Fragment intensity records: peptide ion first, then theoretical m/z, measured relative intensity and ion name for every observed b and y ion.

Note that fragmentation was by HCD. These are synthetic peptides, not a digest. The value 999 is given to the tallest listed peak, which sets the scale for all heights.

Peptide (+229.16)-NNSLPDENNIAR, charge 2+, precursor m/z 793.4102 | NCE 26
(175.119 230) "y1"
(344.213 120) "b1"
(458.256 110) "b2"
(545.288 190) "b3"
(587.326 220) "y5"
(658.372 599) "b4"
(716.369 999) "y6"
(870.452 859) "b6"
(928.448 559) "y8"
(999.494 130) "b7"
(1041.532 120) "y9"
(1128.564 60) "y10"
(1227.580 40) "b9"
(1242.607 120) "y11"
(1411.702 150) "b11"

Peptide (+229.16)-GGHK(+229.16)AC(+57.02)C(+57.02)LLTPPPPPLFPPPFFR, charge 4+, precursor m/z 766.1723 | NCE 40
(175.119 230) "y1"
(241.140 30) "b3 2+"
(280.181 30) "b4 3+"
(283.658 40) "y4 2+"
(287.192 30) "b1"
(303.861 40) "b5 3+"
(322.187 30) "y2"
(332.184 130) "y5 2+"
(357.204 120) "b6 3+"
(380.711 110) "y6 2+"
(410.548 460) "b7 3+"
(419.769 180) "b4 2+"
(448.242 340) "b8 3+"
(455.287 220) "b5 2+"
(481.272 50) "b3"
(485.937 50) "b9 3+"
(519.620 50) "b10 3+"
(535.302 230) "b6 2+"
(551.971 380) "b11 3+"
(566.309 210) "y4"
(607.840 220) "y10 2+"
(615.318 679) "b7 2+"
(656.366 70) "y11 2+"
(663.361 380) "y5"
(671.860 659) "b8 2+"
(681.374 60) "b15 3+"
(704.892 50) "y12 2+"
(728.402 420) "b9 2+"
(760.414 999) "y6"
(778.926 190) "b10 2+"
(827.452 70) "b11 2+"
(907.482 280) "y7"
(1020.567 110) "y8"
(1117.619 500) "y9"
(1214.672 390) "y10"
(1311.725 200) "y11"
(1408.778 60) "y12"
(1455.797 30) "b9"

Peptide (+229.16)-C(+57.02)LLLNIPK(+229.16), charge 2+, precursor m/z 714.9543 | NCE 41
(376.276 210) "y1"
(390.201 480) "b1"
(473.328 999) "y2"
(503.285 430) "b2"
(586.413 70) "y3"
(616.369 490) "b3"
(700.456 70) "y4"
(729.453 270) "b4"
(813.540 70) "y5"
(843.496 519) "b5"
(926.624 30) "y6"
(956.580 110) "b6"
(1039.708 20) "y7"

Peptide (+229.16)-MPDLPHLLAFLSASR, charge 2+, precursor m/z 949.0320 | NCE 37
(175.119 170) "y1"
(361.211 919) "b1"
(420.220 80) "y4"
(458.263 80) "b2"
(517.289 140) "b7 2+"
(533.304 80) "y5"
(557.822 60) "y10 2+"
(573.290 999) "b3"
(573.831 110) "b8 2+"
(609.349 190) "b9 2+"
(680.373 90) "y6"
(686.374 280) "b4"
(751.410 140) "y7"
(768.930 90) "y14 2+"
(864.494 160) "y8"
(920.486 90) "b6"
(977.578 170) "y9"
(1114.637 100) "y10"
(1146.654 50) "b8"
(1211.690 569) "y11"
(1324.774 509) "y12"
(1536.853 519) "y14"

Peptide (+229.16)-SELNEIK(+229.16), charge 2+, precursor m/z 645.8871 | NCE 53
(317.202 719) "b1"
(376.276 420) "y1"
(446.245 999) "b2"
(489.360 120) "y2"
(559.329 250) "b3"
(618.402 30) "y3"
(673.372 280) "b4"
(732.445 20) "y4"
(802.414 80) "b5"

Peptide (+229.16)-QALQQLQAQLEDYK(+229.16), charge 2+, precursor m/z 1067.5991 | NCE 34
(358.229 480) "b1"
(376.276 380) "y1"
(429.266 480) "b2"
(539.339 999) "y2"
(542.350 460) "b3"
(654.366 230) "y3"
(670.409 350) "b4"
(783.409 140) "y4"
(798.467 330) "b5"
(896.493 140) "y5"
(911.551 220) "b6"
(1024.551 90) "y6"
(1039.610 180) "b7"
(1095.588 160) "y7"
(1110.647 100) "b8"
(1223.647 110) "y8"
(1238.705 80) "b9"
(1336.731 90) "y9"
(1351.790 40) "b10"
(1464.790 50) "y10"
(1480.832 20) "b11"
(1592.848 20) "y11"
(1595.859 40) "b12"
(1705.932 10) "y12"

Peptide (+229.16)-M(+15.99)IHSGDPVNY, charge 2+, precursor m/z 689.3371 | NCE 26
(182.081 20) "y1"
(296.124 210) "y2"
(377.206 30) "b1"
(386.205 10) "b5 2+"
(395.193 10) "y3"
(443.718 879) "b6 2+"
(490.290 50) "b2"
(492.245 879) "y4"
(541.779 839) "b8 2+"
(598.800 999) "b9 2+"
(607.272 20) "y5"
(627.349 170) "b3"
(664.294 10) "y6"
(714.381 70) "b4"
(751.326 30) "y7"
(771.402 40) "b5"
(886.429 729) "b6"
(888.385 20) "y8"
(983.482 20) "b7"
(1082.550 170) "b8"

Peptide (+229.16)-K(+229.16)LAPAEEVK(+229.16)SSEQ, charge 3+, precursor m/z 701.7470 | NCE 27
(386.278 999) "b3 2+"
(470.323 143) "b5 2+"
(534.845 143) "b6 2+"
(599.366 285) "b7 2+"
(648.900 143) "b8 2+"
(666.846 143) "y10 2+"
(807.441 143) "y5"
(827.529 143) "b9 2+"
(1332.684 143) "y10"

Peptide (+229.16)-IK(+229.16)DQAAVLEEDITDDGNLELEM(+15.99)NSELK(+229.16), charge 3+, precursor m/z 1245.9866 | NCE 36
(343.254 50) "b1"
(350.760 20) "b2 2+"
(376.276 380) "y1"
(408.273 280) "b3 2+"
(472.302 70) "b4 2+"
(489.360 250) "y2"
(507.821 170) "b5 2+"
(543.340 529) "b6 2+"
(592.874 579) "b7 2+"
(618.402 130) "y3"
(649.416 320) "b8 2+"
(705.434 180) "y4"
(713.937 290) "b9 2+"
(778.458 180) "b10 2+"
(815.539 240) "b3"
(819.477 210) "y5"
(835.972 999) "b11 2+"
(892.514 140) "b12 2+"
(943.038 50) "b13 2+"
(966.513 110) "y6"
(1000.551 100) "b14 2+"
(1014.635 110) "b5"
(1058.065 120) "b15 2+"
(1085.672 220) "b6"
(1095.555 120) "y7"
(1143.597 110) "b17 2+"
(1184.740 230) "b7"
(1200.139 40) "b18 2+"
(1208.639 120) "y8"
(1264.660 40) "b19 2+"
(1297.824 110) "b8"
(1337.682 80) "y9"
(1426.867 60) "b9"
(1450.766 30) "y10"
(1555.910 30) "b10"
(1621.830 10) "y12"
(1670.937 70) "b11"
(1784.021 20) "b12"

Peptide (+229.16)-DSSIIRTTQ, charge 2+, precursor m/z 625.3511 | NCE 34
(147.076 579) "y1"
(248.124 340) "y2"
(345.197 679) "b1"
(349.172 70) "y3"
(432.229 150) "b2"
(451.269 559) "b6 2+"
(501.793 170) "b7 2+"
(505.273 90) "y4"
(519.261 440) "b3"
(552.317 350) "b8 2+"
(618.357 120) "y5"
(632.345 999) "b4"
(731.441 70) "y6"
(745.429 330) "b5"
(818.473 90) "y7"
(905.505 509) "y8"

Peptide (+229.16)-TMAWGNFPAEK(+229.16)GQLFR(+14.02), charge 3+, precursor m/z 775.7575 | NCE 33
(189.135 999) "y1"
(331.218 500) "b1"
(336.203 80) "y2"
(449.287 70) "y3"
(462.258 470) "b2"
(496.316 529) "y6 2+"
(533.295 689) "b3"
(560.837 110) "y7 2+"
(634.367 150) "y5"
(644.882 879) "y9 2+"
(718.417 250) "y10 2+"
(719.375 410) "b4"
(803.949 390) "y12 2+"
(846.453 90) "b11 2+"
(890.439 589) "b6"
(896.988 150) "y13 2+"
(995.535 80) "b14 2+"
(998.027 130) "y15 2+"
(1037.508 450) "b7"
(1069.069 150) "b15 2+"
(1288.757 250) "y9"
(1334.640 90) "b10"

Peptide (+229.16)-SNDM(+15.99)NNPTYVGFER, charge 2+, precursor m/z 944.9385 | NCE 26
(175.119 360) "y1"
(304.162 50) "y2"
(317.202 120) "b1"
(431.245 90) "b2"
(451.230 30) "y3"
(508.251 260) "y4"
(546.272 999) "b3"
(607.320 170) "y5"
(672.306 10) "y11 2+"
(693.307 50) "b4"
(770.383 90) "y6"
(807.350 70) "b5"
(871.431 30) "y7"
(921.393 280) "b6"
(968.484 350) "y8"
(1082.526 90) "y9"
(1119.494 80) "b8"
(1196.569 90) "y10"
(1282.557 90) "b9"
(1343.605 290) "y11"
(1381.625 150) "b10"
(1438.647 30) "b11"
(1458.632 30) "y12"
(1572.675 30) "y13"
(1585.715 10) "b12"
(1714.758 60) "b13"

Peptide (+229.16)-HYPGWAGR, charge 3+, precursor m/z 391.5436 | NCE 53
(175.119 639) "y1"
(184.118 90) "b1 2+"
(232.140 170) "y2"
(303.178 340) "y3"
(367.229 999) "b1"
(489.257 70) "y4"
(530.292 50) "b2"
(546.278 210) "y5"
(643.331 20) "y6"

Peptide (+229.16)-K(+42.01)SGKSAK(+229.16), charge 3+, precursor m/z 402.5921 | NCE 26
(336.716 749) "b4 2+"
(376.276 999) "y1"
(380.232 120) "b5 2+"
(415.750 120) "b6 2+"
(447.313 669) "y2"
(487.308 40) "b2"
(534.345 779) "y3"
(544.329 30) "b3"